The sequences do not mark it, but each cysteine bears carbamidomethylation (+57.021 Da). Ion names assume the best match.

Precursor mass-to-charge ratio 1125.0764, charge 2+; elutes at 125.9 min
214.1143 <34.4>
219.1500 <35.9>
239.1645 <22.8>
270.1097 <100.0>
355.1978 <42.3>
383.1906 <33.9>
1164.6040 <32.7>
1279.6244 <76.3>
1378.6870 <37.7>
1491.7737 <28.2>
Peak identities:
ion	m/z
internal PGD	270.1097
y12	1279.6244
y13	1378.6870
a2	219.1500
internal PGDI	383.1906
y11	1164.6040
y14	1491.7737
Ranked matches:
1. VFEPGDIIVDGGNALFTDTIR	0.60
2. none of these	0.40

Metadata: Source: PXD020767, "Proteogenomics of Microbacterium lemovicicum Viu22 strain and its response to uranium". The origin of the sample is Microbacterium sp. LEw-1055. Recorded for this sample: strain: Viu22. The digest was prepared with trypsin. Instrument = Q Exactive HF.